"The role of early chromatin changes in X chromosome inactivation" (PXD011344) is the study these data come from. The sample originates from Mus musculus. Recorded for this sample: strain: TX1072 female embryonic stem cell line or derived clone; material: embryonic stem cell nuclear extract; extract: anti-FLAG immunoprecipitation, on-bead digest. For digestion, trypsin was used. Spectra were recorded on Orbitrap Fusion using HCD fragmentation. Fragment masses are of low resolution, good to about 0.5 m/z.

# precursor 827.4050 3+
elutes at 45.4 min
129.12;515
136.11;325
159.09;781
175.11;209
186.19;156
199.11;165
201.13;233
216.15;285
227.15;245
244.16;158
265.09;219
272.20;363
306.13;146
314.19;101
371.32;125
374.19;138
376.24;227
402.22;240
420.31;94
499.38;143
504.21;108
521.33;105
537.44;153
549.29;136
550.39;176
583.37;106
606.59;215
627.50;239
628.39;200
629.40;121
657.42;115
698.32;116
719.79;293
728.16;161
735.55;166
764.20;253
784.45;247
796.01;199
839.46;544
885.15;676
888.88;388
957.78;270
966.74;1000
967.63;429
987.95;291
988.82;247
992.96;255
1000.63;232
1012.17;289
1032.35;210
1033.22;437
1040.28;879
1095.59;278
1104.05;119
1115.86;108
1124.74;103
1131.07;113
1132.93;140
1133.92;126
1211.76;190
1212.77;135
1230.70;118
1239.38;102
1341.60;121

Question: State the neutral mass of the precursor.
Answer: By the relation M = (m/z − 1.00728) × 3, M is 2479.193 Da.

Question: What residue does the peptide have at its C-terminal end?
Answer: Arginine, i.e. R.

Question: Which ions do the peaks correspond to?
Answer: 136.11 immonium Y, 159.09 immonium W, 175.11 y(1), 186.19 y(3)++, 216.15 b(3), 272.20 y(2), 371.32 y(3), 374.19 a(4), 402.22 b(4), 420.31 y(7)++, 499.38 y(4), 521.33 a(5), 549.29 b(5), 627.50 y(5), 784.45 y(14)++, 839.46 y(7), 885.15 y(16)++, 966.74 y(17)++, 1040.28 y(18)++, 1095.59 y(9)

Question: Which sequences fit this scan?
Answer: SGAWFYNSGSNTLQQPDQKVPR [secure, 99%]

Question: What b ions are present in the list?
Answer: b3, b4 and b5.